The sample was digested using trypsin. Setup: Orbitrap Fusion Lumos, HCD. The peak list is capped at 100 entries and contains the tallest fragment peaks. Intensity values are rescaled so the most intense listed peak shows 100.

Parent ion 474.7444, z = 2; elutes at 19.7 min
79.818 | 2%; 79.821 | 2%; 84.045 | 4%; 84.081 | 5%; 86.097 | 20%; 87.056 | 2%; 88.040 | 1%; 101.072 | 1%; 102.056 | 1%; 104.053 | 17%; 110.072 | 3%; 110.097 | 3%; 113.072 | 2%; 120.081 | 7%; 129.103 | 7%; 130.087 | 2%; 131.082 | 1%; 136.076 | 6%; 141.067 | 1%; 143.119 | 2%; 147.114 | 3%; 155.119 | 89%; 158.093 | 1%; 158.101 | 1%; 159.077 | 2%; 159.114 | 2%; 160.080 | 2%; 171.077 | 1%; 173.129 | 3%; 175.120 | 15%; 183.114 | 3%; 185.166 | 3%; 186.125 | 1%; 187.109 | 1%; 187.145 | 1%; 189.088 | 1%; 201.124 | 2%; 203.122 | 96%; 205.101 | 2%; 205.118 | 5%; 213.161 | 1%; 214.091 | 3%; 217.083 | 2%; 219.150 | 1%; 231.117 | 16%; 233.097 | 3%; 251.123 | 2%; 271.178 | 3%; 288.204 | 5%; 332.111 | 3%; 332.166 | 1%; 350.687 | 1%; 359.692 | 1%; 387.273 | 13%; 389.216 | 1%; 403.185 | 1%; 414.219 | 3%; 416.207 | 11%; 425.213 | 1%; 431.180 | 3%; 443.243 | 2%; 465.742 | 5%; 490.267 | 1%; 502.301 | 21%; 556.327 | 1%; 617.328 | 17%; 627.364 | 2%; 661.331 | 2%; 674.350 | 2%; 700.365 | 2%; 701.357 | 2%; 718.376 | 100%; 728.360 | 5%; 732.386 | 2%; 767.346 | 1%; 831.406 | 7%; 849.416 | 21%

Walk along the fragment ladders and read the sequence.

The neutral mass is 947.474 Da for the 2+ precursor at m/z 474.7444.

Beginning at water plus a proton (19.018), read the y ions from the C-terminus:
y1 175.120: +156.102 = R
y2 288.204: +113.084 = L/I
y3 387.273: +99.069 = V
y4 502.301: +115.028 = D
y5 617.328: +115.027 = D
y7 849.416: +232.088 = a gap that could be M + T
From the final y ion to the full peptide (MH+): 99.07 = V

b series, N-terminal end first, starting from the mass of a proton (1.007):
b2 201.124: +200.117 = a gap that could be L/I + S, or T + V
b3 332.166: +131.042 = M

From b 201.124, y 849.416 and the neutral mass: 101.05 = T

Assigned peptide VTMDDVIR, theoretical mass 947.475 Da. Note that the steps do not separate L from I.

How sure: 99%
Labelled peaks: 175.12 [y1], 288.20 [y2], 387.27 [y3], 502.30 [y4], 617.33 [y5], 849.42 [y7], 425.21 [y7++], 201.12 [b2], 332.17 [b3], 158.09 [y1-NH3], 271.18 [y2-NH3], 831.41 [y7-H2O], 416.21 [y7-H2O++], 183.11 [b2-H2O], 173.13 [a2], 465.74 [prec-H2O++], 86.10 [Imm-L/I], 88.04 [Imm-D], 104.05 [Imm-M]